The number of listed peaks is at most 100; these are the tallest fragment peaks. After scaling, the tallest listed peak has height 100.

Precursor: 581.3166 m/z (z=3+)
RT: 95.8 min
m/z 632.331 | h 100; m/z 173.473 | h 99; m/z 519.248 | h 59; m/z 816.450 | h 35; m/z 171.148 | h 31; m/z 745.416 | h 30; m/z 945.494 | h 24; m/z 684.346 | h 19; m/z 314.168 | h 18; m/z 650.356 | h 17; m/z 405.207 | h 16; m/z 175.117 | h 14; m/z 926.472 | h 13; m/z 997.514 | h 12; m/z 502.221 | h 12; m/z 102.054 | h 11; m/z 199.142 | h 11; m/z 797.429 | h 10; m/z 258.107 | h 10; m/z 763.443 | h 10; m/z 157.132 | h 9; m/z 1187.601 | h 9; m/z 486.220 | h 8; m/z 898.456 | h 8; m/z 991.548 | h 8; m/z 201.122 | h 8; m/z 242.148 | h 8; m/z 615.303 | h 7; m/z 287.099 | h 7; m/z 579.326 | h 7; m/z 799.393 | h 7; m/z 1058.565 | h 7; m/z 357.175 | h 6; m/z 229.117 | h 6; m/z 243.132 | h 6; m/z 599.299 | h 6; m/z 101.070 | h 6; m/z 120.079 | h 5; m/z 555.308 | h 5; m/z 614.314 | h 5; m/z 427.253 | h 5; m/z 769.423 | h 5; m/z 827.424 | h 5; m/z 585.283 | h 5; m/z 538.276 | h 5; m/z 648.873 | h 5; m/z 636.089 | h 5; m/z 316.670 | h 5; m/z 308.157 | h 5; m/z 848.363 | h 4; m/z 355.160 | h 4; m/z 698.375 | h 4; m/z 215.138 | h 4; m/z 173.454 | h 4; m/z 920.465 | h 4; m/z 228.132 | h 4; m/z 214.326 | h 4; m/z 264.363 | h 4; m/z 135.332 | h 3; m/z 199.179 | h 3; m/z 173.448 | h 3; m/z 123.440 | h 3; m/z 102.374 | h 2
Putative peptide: VVDLQELEAIINTER [0.99]
Error: +1.3 ppm | Protein match: Zinc-binding protein A33 (H4Q32_004326, A0ABQ8MY51) | Location: 79-93 | Protein's organism: Labeo rohita | Observed mass: 1740.928 Da | Residues whose order the peaks leave open: T13-E14
Annotation:
632.331  y5
519.248  y4
816.450  y7
171.148  a2
745.416  y6
945.494  y8
684.346  b6
314.168  b3
405.207  y3
175.117  y1
926.472  b8
997.514  b9
502.221  y4-NH3
102.054  Imm-E
199.142  b2
797.429  b7
258.107  internal-QE
1187.601  y10
201.122  internal-DL-CO
242.148  internal-LQ
615.303  y5-NH3
1058.565  y9
357.175  internal-DLQ
229.117  internal-DL
243.132  internal-EL
101.070  Imm-Q
555.308  b5
614.314  y5-H2O
427.253  b4
538.276  b5-NH3
316.670  y5++
308.157  y5-NH3++
215.138  internal-EL-CO
228.132  internal-IN

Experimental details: The sample under study is from Labeo rohita. Recorded for this sample: material: intestine tissue; treatment: vehicle (PBS injection); time: 48 hours post infection. Digestion of the proteins employed trypsin. Instrument: Orbitrap Fusion (fragmentation by HCD).